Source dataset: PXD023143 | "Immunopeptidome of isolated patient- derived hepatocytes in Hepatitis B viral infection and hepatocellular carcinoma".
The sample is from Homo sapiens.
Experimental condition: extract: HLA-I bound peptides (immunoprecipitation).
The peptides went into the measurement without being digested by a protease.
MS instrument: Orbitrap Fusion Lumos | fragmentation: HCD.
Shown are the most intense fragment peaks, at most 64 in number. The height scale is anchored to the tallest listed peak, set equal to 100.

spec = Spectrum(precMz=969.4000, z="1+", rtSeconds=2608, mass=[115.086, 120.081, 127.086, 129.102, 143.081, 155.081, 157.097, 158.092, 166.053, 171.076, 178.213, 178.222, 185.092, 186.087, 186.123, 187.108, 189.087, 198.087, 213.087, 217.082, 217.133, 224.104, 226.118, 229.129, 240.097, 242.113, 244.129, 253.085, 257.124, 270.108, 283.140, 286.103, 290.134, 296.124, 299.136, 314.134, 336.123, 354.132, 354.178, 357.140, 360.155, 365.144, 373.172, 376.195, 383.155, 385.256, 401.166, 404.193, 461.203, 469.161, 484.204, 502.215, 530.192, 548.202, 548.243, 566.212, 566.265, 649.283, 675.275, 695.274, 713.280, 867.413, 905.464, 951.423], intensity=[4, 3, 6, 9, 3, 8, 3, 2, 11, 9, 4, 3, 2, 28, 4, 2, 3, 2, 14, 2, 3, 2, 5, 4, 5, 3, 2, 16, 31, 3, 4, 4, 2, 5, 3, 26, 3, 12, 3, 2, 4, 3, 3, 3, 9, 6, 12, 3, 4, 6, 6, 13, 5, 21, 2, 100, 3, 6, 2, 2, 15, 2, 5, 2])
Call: NAAFPDTSM[Oxidation] 99%
Chemical formula: C40H60N10O16S; Error: +1.8 ppm; Matched intensity: 73%; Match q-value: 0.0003
Peaks accounted for:
- 115.086: AA-CO internal
- 120.081: imm F
- 143.081: AA internal
- 158.092: a(2)
- 166.053: y(1)
- 185.092: PD-CO internal
- 186.087: b(2)
- 189.087: y(2)-CH4SO
- 213.087: PD internal
- 217.082: DT internal
- 229.129: a(3)
- 253.085: y(2)
- 257.124: b(3)
- 290.134: y(3)-CH4SO
- 296.124: PDT-H2O internal
- 314.134: PDT internal
- 336.123: y(3)-H2O
- 354.132: y(3)
- 360.155: FPD internal
- 376.195: a(4)
- 401.166: PDTS internal
- 404.193: b(4)
- 461.203: FPDT internal
- 469.161: y(4)
- 502.215: y(5)-CH4SO
- 548.202: y(5)-H2O
- 566.212: y(5)
- 649.283: y(6)-CH4SO
- 695.274: y(6)-H2O
- 713.280: y(6)